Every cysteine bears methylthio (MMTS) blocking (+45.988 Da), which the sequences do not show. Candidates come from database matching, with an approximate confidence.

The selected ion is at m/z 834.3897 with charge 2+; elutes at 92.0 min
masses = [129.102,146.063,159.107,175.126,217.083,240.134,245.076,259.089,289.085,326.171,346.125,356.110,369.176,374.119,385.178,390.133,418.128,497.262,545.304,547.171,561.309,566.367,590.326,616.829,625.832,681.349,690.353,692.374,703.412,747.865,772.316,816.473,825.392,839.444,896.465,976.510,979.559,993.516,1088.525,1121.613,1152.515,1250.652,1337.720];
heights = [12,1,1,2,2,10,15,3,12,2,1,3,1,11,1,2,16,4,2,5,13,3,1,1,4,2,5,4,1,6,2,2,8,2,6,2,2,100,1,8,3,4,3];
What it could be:
#1 [Acetyl]-MDEEKPGFFEQLR - 0.99
Elemental formula: C74H110N18O24S; Monoisotopic mass: 1666.7661 Da; Error: -0.8 ppm; Protein match: Uncharacterized protein (POCTA_138.1.T0250096, A0A8S1TBC6)
Peak identities: 146.06 -> a(1); 217.08 -> internal DE-CO; 245.08 -> internal DE; 289.09 -> b(2); 356.11 -> internal DEE-H2O; 374.12 -> internal DEE; 390.13 -> a(3); 418.13 -> b(3); 497.26 -> y(8)++; 545.30 -> y(4); 547.17 -> b(4); 561.31 -> y(9)++; 616.83 -> y(10)-H2O++; 625.83 -> y(10)++; 681.35 -> y(11)-H2O++; 690.35 -> y(11)++; 692.37 -> y(5); 747.87 -> y(12)++; 772.32 -> b(6); 825.39 -> p-H2O++; 839.44 -> y(6); 896.47 -> y(7); 993.52 -> y(8); 1121.61 -> y(9); 1250.65 -> y(10)

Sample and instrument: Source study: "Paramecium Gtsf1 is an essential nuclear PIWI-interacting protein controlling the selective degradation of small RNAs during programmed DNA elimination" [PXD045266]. Species sampled: Paramecium triaurelia. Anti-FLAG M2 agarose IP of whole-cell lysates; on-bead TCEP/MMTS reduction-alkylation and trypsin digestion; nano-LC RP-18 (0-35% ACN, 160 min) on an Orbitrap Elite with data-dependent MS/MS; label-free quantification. Sample details: strain: 51; material: whole cells; time: about 1.5 h before onset of autogamy; extract: anti-FLAG immunoprecipitation. The proteins were cleaved with trypsin. These spectra were measured on LTQ Orbitrap Elite.